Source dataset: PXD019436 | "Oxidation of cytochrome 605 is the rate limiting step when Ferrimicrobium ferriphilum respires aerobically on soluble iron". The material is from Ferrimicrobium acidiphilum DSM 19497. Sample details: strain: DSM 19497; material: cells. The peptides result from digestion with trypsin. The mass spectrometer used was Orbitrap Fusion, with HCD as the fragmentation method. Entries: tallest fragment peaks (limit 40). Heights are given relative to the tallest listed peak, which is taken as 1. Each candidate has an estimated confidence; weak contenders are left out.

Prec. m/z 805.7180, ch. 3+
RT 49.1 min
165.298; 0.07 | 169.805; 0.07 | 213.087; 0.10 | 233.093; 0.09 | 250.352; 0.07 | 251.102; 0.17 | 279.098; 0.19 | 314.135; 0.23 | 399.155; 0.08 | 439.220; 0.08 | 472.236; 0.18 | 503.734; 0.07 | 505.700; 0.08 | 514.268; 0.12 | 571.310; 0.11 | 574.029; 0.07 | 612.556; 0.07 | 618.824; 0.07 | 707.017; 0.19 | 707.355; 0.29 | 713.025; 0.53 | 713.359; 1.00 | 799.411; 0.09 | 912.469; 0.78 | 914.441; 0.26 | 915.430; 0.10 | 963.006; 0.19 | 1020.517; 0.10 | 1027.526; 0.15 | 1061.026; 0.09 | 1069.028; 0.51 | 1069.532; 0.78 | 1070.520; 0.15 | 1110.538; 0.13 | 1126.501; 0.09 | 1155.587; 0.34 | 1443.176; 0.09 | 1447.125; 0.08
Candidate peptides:
- YDPDTPLEESLGALDDLVHMGK | good, 90%
PTMs: none
Theoretical neutral mass: 2414.1312 Da
Precursor mass error: +0.4 ppm
Backbone bonds with an ion: 10 of 21
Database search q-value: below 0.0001
Protein's organism: Ferrimicrobium acidiphilum
Precursor neutral mass: 2414.132 Da
Order not shown by the fragments: Y1-D2, P6-L11, G12-A13, D16-L17, H19-K22
Interpreted peaks:
y4: 472.236
y5: 571.310
y7: 799.411
y8: 914.441
y9: 1027.526
y9 2+: 514.268
y11: 1155.587
y17 2+: 912.469
y18 2+: 963.006
y19 2+: 1020.517
y20 2+: 1069.028
y20 3+: 713.025
b2: 279.098
a2: 251.102
internal-DP: 213.087
internal-PDT: 314.135
y20 3+ isotope: 713.359
y20 2+ isotope: 1069.532